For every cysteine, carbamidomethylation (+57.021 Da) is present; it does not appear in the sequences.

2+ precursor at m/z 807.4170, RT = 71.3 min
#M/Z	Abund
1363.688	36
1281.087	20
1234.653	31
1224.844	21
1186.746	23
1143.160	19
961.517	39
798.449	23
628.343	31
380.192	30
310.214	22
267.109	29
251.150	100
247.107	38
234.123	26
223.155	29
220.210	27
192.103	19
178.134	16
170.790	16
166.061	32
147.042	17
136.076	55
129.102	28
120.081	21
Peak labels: y5 = 628.343 | y7 +GL = 798.449 | y8 +Y = 961.517 | y11 +SSV = 1234.653 | y12 +E = 1363.688 | b2 +LH = 251.150 | b3 +E = 380.192 | a2 = 223.155 | int(HE) = 267.109 | imm Y = 136.076
Candidates, best first:
  LHESSVYGLPELNR (probable, 90%)
Formula: C71H112N20O23
Matched intensity: 54%
Cleavages seen: 5 of 13
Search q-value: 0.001
Precursor neutral mass: 1612.819 Da
Residues whose order the peaks leave open: L1-H2, S4-V6, G8-L9, P10-R14

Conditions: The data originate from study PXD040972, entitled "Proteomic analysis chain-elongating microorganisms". Sample details: organism: Clostridium kluyveri-dominated enrichment culture; material: cell pellet; medium: mineral medium. Digestion of the proteins employed trypsin. Instrument and fragmentation method: Q Exactive, HCD.